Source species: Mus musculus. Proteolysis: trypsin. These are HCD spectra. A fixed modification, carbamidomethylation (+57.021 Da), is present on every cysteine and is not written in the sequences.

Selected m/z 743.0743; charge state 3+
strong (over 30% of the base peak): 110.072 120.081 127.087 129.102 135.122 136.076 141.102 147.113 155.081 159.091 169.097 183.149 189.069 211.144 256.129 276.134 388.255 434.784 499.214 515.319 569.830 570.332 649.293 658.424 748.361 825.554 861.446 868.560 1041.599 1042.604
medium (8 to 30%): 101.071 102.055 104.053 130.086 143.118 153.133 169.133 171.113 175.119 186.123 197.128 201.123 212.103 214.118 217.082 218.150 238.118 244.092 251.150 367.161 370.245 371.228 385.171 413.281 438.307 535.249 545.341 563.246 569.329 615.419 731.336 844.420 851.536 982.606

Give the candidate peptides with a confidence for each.
GKADYNVLPASENPLLR(cit)QLK (confidence 90%)

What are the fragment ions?
101.071  Q immonium
102.055  E immonium
120.081  b_3-18^2
129.102  y_1-18
130.086  y_1-17
136.076  Y immonium
147.113  y_1
169.097  b_2-17
186.123  b_2
238.118  PAS-18 internal
256.129  PAS internal
370.245  y_3-18
371.228  y_3-17
385.171  PASE internal
388.255  y_3
434.784  y_7^2
499.214  PASEN internal
535.249  b_5
545.341  y_4
649.293  b_6
658.424  y_5
731.336  b_7-17
748.361  b_7
844.420  b_8-17
851.536  y_7-17
861.446  b_8
868.560  y_7
982.606  y_8

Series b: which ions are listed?
b2, b5, b6, b7 and b8.

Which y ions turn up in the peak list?
y1, y3, y4, y5, y7 and y8.